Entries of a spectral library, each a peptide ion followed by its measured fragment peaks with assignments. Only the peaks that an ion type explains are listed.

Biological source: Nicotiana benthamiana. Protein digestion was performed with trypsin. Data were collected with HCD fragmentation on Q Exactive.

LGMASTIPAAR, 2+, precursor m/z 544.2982
* 974.507 (332) <y10>
* 786.445 (763) <y8>
* 715.408 (999) <y7>
* 628.377 (387) <y6>
* 527.333 (176) <y5>
* 414.247 (611) <y4>
* 302.152 (194) <b3>
* 175.118 (333) <y1>
* 171.112 (337) <b2>
Confidence in the match: 0.99

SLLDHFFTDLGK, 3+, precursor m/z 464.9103
* 964.487 (43) <y8>
* 827.423 (203) <y7>
* 680.359 (127) <y6>
* 596.800 (73) <y10^2>
* 587.803 (55) <y10-H2O^2>
* 540.260 (63) <y9^2>
* 533.294 (95) <y5>
* 513.245 (46) <internal LDHF>
* 482.746 (159) <y8^2>
* 432.241 (41) <y4>
* 366.176 (105) <internal LDH>
* 317.217 (151) <y3>
* 285.134 (52) <internal HF>
* 253.092 (137) <internal DH>
* 204.134 (206) <y2>
* 201.123 (147) <b2>
* 186.123 (64) <y2-H2O>
* 173.128 (999) <a2>
* 171.113 (71) <internal LG>
Confidence in the match: 0.99

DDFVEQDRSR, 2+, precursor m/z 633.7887
* 1092.460 (36) <b9>
* 872.422 (162) <y7-NH3>
* 790.382 (67) <y6>
* 773.353 (368) <y6-NH3>
* 772.367 (36) <y6-H2O>
* 644.312 (128) <y5-NH3>
* 625.277 (207) <precursor-NH3^2>
* 624.783 (139) <precursor-H2O^2>
* 606.239 (41) <b5>
* 576.275 (562) <y9^2>
* 567.768 (36) <y9-NH3^2>
* 518.762 (999) <y8^2>
* 516.253 (74) <y4-NH3>
* 510.249 (45) <y8-NH3^2>
* 509.755 (27) <y8-H2O^2>
* 477.198 (86) <b4>
* 445.227 (58) <y7^2>
* 418.251 (260) <y3>
* 401.225 (41) <y3-NH3>
* 400.238 (28) <y3-H2O>
* 395.690 (32) <y6^2>
* 378.129 (324) <b3>
* 350.133 (45) <a3>
* 331.172 (134) <y5^2>
* 262.151 (102) <y2>
Confidence in the match: 0.99